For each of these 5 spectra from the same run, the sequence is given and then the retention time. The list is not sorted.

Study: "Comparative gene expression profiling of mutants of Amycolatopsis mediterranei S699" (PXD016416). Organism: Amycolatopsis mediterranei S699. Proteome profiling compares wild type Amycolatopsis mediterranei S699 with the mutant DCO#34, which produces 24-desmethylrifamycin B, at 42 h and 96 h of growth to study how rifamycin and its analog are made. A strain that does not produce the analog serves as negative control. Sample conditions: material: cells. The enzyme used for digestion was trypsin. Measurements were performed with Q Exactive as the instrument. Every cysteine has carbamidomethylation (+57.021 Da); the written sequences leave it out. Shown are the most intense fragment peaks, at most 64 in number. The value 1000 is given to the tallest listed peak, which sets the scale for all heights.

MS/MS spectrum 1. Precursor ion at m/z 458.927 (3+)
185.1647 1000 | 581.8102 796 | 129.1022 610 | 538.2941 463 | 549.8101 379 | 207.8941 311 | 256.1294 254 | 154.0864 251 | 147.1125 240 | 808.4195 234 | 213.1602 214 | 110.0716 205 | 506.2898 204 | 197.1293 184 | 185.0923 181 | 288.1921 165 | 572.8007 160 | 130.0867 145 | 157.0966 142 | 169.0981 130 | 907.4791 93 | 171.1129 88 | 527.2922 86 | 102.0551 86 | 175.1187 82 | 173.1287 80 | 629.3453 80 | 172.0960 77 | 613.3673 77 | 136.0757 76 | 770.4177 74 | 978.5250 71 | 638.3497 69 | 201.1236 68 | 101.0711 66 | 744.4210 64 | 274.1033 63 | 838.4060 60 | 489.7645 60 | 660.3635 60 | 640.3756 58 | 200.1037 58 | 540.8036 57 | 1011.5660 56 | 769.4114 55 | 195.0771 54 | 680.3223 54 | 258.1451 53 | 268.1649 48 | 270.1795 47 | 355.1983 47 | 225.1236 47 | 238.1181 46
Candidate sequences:
1) VISPAVKEEM(+15.99)KK: confident, 99%
Ions assigned: 102.06 = E immonium, 129.10 = y1-H2O+, 130.09 = y1-NH3+, 147.11 = y1+, 157.10 = int(SP-CO), 169.10 = int(PA), 171.11 = int(AV), 173.13 = int(IS-CO), 185.09 = int(SP), 185.16 = a2+, 201.12 = int(IS), 213.16 = b2+, 238.12 = int(SPA-H2O), 256.13 = int(SPA), 258.15 = int(KE), 268.16 = int(PAV), 355.20 = int(SPAV), 489.76 = y8++, 506.29 = y9-CH4SO++, 538.29 = y9++, 549.81 = y10-CH4SO++, 572.80 = y10-H2O++, 581.81 = y10++, 629.35 = y11-H2O++, 638.35 = y11++, 680.32 = y5+, 744.42 = y6-CH4SO+, 808.42 = y6+, 907.48 = y7+, 978.53 = y8+
Eluted at 23.2 min

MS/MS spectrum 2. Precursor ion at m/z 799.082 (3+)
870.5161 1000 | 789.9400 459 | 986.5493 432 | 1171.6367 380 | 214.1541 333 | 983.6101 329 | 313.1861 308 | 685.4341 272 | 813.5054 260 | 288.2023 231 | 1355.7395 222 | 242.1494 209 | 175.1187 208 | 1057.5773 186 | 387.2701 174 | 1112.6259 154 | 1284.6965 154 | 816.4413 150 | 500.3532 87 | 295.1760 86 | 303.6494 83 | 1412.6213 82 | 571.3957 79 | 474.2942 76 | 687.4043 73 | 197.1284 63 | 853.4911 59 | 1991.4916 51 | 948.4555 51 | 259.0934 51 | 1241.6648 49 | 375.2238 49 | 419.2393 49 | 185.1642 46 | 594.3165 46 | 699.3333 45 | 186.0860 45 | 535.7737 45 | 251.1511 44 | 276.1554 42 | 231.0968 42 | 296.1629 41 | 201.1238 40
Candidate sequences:
1) APHLPFDSTSTEELGQNALVIR: confident, 99%
Ions assigned: 175.12 = y1+, 186.09 = int(GQ), 231.10 = int(TE), 251.15 = int(HL), 259.09 = int(EE), 288.20 = y2+, 387.27 = y3+, 419.24 = b4+, 500.35 = y4+, 571.40 = y5+, 685.43 = y6+, 813.51 = y7+, 853.49 = y8-NH3+, 870.52 = y8+, 948.46 = b18++, 983.61 = y9+, 1112.63 = y10+, 1241.66 = y11+, 1412.62 = b13+
Another precursor seems to contribute: QIAINAGLEGGVVVEK/2 at m/z 798.95, with 242.15 = b2+, 276.16 = y2+, 313.19 = b3+, 375.22 = y3+, 474.29 = y4+, 687.40 = y7+, 816.44 = y8+, 986.55 = y10+, 1171.64 = y12+
Eluted at 49.1 min

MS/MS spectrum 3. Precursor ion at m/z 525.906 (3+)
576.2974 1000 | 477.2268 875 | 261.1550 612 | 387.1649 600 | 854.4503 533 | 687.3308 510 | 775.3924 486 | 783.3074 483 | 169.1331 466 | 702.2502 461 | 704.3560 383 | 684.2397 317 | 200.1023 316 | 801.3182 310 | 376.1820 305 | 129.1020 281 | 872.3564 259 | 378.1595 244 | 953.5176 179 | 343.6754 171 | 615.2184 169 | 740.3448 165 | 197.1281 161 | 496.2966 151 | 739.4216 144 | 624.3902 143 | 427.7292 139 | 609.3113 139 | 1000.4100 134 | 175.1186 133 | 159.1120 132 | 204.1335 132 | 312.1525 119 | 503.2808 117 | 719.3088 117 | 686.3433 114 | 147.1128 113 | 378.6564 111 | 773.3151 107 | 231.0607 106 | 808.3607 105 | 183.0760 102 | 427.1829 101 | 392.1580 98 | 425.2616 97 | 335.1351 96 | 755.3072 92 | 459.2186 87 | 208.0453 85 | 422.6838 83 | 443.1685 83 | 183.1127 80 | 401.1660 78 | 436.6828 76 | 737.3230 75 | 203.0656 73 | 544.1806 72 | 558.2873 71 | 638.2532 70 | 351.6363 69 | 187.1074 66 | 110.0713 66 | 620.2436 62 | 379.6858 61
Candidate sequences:
1) ASM(+15.99)HGDSVAQVTDGGK: confident, 99%
Ions assigned: 110.07 = H immonium, 129.10 = y1-H2O+, 147.11 = y1+, 187.11 = y2-NH3+, 200.10 = int(AQ), 203.07 = int(DS), 204.13 = y2+, 261.16 = y3+, 343.68 = y7-H2O++, 376.18 = y4+, 379.69 = y8-NH3++, 392.16 = b8-H2O++, 401.17 = b8++, 436.68 = b9++, 443.17 = b4+, 459.22 = y5-H2O+, 477.23 = y5+, 558.29 = y6-H2O+, 576.30 = y6+, 615.22 = b6+, 638.25 = b7-CH4SO+, 684.24 = b7-H2O+, 686.34 = y7-H2O+, 687.33 = y7-NH3+, 702.25 = b7+, 704.36 = y7+, 737.32 = b8-CH4SO+, 775.39 = y8+, 783.31 = b8-H2O+, 801.32 = b8+, 808.36 = b9-CH4SO+, 872.36 = b9+, 1000.41 = b10+
Eluted at 29.8 min

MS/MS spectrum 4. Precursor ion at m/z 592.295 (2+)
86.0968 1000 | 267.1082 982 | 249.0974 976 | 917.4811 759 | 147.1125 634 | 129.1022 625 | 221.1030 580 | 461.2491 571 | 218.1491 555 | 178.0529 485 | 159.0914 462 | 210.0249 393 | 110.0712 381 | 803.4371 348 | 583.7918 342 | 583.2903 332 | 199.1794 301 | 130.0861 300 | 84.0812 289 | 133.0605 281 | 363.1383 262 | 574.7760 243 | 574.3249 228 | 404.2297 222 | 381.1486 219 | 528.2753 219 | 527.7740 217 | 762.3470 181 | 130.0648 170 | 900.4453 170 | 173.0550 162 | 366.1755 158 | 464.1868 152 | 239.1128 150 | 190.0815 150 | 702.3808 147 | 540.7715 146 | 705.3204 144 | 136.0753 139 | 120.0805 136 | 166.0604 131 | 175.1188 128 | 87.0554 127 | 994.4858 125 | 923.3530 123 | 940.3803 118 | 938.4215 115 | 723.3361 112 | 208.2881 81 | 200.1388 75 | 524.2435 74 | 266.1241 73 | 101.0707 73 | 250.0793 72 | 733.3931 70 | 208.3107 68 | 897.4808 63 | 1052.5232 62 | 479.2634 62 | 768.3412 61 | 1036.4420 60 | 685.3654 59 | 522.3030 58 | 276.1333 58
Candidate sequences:
1) EHNTQLGWAK: confident, 99%
Ions assigned: 84.08 = K-NH3 immonium, 86.10 = L/I immonium, 87.06 = N immonium, 101.07 = Q immonium, 110.07 = H immonium, 129.10 = y1-H2O+, 130.09 = y1-NH3+, 147.11 = y1+, 159.09 = W immonium, 200.14 = y2-H2O+, 218.15 = y2+, 239.11 = a2+, 249.10 = b2-H2O+, 267.11 = b2+, 363.14 = b3-H2O+, 381.15 = b3+, 404.23 = y3+, 461.25 = y4+, 464.19 = b4-H2O+, 527.77 = y9++, 528.28 = y9++ iso1, 583.29 = precursor-H2O++, 583.79 = precursor-H2O++ iso1, 685.37 = y6-NH3+, 723.34 = b6+, 762.35 = b7-H2O+, 803.44 = y7+, 900.45 = y8-NH3+, 917.48 = y8+
Eluted at 36.8 min

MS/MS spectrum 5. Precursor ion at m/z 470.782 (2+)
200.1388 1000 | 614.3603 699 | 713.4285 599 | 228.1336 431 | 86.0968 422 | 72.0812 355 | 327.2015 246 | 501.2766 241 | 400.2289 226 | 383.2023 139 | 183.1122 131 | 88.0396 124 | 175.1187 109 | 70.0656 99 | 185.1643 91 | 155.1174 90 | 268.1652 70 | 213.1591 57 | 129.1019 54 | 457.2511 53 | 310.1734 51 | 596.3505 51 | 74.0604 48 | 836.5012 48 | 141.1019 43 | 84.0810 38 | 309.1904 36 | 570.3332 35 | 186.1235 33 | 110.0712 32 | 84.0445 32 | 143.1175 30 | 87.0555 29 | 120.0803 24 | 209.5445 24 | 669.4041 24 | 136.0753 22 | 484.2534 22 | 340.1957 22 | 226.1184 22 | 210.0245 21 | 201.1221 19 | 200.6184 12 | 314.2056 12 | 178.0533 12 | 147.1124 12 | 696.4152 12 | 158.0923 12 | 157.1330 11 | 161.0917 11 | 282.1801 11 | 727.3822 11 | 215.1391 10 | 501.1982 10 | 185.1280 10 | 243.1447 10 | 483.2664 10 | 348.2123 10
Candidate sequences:
1) NLVLTPGAR: confident, 99%
Ions assigned: 70.07 = P immonium, 72.08 = V immonium, 74.06 = T immonium, 86.10 = L/I immonium, 87.06 = a1+, 158.09 = y1-NH3+, 175.12 = y1+, 185.16 = int(LV-CO), 200.14 = a2+, 200.62 = y4++, 213.16 = int(LV), 215.14 = int(LT), 226.12 = int(PGA), 228.13 = b2+, 309.19 = b3-H2O+, 310.17 = b3-NH3+, 314.21 = int(VLT), 327.20 = b3+, 348.21 = y7-H2O++, 383.20 = y4-NH3+, 400.23 = y4+, 483.27 = y5-H2O+, 484.25 = y5-NH3+, 501.28 = y5+, 596.35 = y6-H2O+, 614.36 = y6+, 713.43 = y7+
Eluted at 41.6 min